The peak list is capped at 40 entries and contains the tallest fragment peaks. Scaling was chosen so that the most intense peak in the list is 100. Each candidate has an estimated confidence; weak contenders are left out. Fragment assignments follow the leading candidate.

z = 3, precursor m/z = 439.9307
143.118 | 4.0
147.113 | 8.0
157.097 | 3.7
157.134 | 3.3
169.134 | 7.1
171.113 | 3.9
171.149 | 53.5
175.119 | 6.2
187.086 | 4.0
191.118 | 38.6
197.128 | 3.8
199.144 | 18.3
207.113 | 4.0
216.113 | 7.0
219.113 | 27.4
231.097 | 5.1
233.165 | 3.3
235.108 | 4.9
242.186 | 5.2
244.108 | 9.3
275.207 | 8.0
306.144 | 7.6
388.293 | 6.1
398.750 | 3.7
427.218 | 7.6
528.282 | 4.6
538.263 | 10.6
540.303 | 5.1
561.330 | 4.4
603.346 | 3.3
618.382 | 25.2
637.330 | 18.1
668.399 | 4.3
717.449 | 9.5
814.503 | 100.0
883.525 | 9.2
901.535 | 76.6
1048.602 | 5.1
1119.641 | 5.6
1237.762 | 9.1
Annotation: y1 +K (147.11); y2 +K (275.21); y3 +L (388.29); y5 +TE (618.38); y6 +V (717.45); y7 +P (814.50); y8 +S (901.54); y9 +F (1048.60); y10 +A (1119.64); b2 +VV (199.14); y7-H2O²⁺ (398.75); y8-H2O (883.53); a2 (171.15); a3 (242.19); VA-CO internal (143.12); PV-CO internal (169.13); VA internal (171.11); AF-CO internal (191.12); PV internal (197.13); FS-CO internal (207.11); AF internal (219.11); TE internal (231.10); FS internal (235.11); AFS internal (306.14); PVTE internal (427.22); PVTEL internal (540.30); PVTELK internal (668.40)
Plausible peptides: {"VVAFSPVTELKK": "99%"}
Molecular formula: C62H104N14O17
Calculated mass: 1316.7704 Da
Backbone bonds with an ion: 9 of 11
Species: Mus musculus
Measured neutral mass: 1316.770 Da
Order not fixed by the main ion series: T8-E9

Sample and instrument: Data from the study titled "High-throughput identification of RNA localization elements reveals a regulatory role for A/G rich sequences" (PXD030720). Biological source: Mus musculus. Desthiobiotinylated in vitro transcribed RNA probes on streptavidin beads incubated with differentiated CAD or N2a cell lysate; eluates TCA-precipitated, microwave-assisted trypsin digestion; nanoAcquity UPLC with Q Exactive, HCD; MaxQuant label-free. Sample details: material: RNA pull-down eluate from differentiated neuronal cell lysate; extract: desthiobiotinylated RNA affinity purification. The digesting enzyme was trypsin. The spectra were recorded on Q Exactive HF. Fragment m/z values are singly charged equivalents where a charge could be assigned, and as recorded otherwise.